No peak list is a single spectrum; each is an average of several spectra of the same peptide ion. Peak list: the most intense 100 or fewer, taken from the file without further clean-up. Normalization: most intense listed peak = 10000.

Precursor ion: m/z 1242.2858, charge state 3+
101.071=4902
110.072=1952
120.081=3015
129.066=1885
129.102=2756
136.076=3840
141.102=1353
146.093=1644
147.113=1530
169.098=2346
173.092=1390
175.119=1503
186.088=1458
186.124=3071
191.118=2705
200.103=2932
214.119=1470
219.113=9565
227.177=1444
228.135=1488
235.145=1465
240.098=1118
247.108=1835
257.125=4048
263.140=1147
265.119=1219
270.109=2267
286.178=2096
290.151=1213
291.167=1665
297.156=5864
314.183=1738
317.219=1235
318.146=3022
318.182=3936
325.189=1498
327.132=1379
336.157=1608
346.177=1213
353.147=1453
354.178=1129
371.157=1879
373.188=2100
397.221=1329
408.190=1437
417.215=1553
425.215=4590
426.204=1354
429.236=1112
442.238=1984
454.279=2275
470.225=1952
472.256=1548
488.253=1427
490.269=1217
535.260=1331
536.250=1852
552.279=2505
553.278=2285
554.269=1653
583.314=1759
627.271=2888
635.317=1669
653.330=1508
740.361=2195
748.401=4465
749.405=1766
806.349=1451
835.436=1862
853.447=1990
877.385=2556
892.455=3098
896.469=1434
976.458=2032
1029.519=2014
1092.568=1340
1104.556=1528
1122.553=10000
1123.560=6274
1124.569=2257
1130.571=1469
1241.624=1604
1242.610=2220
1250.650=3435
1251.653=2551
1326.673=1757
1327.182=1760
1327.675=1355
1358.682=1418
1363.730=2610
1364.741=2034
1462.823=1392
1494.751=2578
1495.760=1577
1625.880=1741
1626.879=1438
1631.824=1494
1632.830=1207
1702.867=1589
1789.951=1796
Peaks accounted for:
  147.113 y1 +K
  291.167 y3 +SG
  552.279 y5 +NF
  748.401 y7 +PV
  835.436 y8 +S
  892.455 y9 +G
  1029.519 y10 +H
  1130.571 y11 +T
  1494.751 y15
  1631.824 y16 +H
  219.113 b2 +FA
  318.182 b3 +V
  653.330 b6 +YTA
  129.102 y1-H2O
  186.124 y2-H2O
  635.317 b6-H2O
  191.118 a2
  270.109 int PGD
  286.178 int TAL
  318.146 int LGM(ox)
  336.157 int YTA
  371.157 int PGDT
  417.215 int VLGM(ox)
  429.236 int DTVL
  470.225 int PGDTV
  583.314 int PGDTVL
  110.072 imm(H)
  120.081 imm(F)
  136.076 imm(Y)
  749.405 y7 13C
  1495.760 y15 13C
  1632.830 y16 13C
Suggested sequence: FAVYTALLEPGDTVLGM(ox)N(deam)LAHGGHLTHGSPVNFSGK, probability 0.90
Molecular formula: C167H254N44O51S; Intensity explained: 36%; Bonds covered: 13 of 35; Protein match: Serine hydroxymethyltransferase (glyA, P0A825); Location: 103-138; Organism: Escherichia coli; Order not fixed by the main ion series: F1-A2, Y4-A6, L7-A20, G22-L25, P30-V31, N32-F33, S34-G35

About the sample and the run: Organism of origin: Escherichia coli. Tandem mass spectra were obtained by HCD.